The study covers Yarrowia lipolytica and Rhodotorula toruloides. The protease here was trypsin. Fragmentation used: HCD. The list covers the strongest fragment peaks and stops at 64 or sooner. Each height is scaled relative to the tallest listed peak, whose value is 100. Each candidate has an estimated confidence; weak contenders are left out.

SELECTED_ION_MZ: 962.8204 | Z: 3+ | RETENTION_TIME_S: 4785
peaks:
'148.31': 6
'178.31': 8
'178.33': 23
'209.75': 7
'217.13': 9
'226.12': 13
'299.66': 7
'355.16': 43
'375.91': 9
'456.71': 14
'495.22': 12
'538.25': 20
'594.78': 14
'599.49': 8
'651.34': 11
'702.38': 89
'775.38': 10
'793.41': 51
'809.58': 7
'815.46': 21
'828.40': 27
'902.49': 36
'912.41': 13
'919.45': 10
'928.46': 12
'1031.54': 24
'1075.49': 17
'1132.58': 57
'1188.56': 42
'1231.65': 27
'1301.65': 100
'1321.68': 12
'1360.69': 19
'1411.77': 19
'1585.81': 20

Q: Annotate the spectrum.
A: 217.13 = a2, 226.12 = int(PQ), 355.16 = int(PQE), 456.71 = b8²⁺, 538.25 = b9²⁺, 594.78 = b10²⁺, 651.34 = b11²⁺, 702.38 = y7, 775.38 = b7, 793.41 = y15²⁺, 815.46 = y8, 828.40 = b14²⁺, 902.49 = y9, 912.41 = b8, 919.45 = b16-H2O²⁺, 928.46 = b16²⁺, 1031.54 = y10, 1075.49 = b9, 1132.58 = y11, 1188.56 = b10, 1231.65 = y12, 1301.65 = b11, 1321.68 = y24²⁺, 1360.69 = y13, 1585.81 = y15

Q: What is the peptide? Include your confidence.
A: PFSNSEIHYLLPQEVTESLPVNGSTK
How sure: 0.99
Alternative assignments: -

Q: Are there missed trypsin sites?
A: No missed cleavages.

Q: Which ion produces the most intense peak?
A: m/z 1301.65 is assigned as b11, that is, the first 11 residues (PFSNSEIHYLL), charge 1+.

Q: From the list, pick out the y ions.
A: y7, y8, y9, y10, y11, y12, y13, y15 and y24.

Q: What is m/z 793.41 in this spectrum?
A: The identity of the m/z 793.41 peak is y15²⁺: the last 15 residues (PQEVTESLPVNGSTK), charge 2+.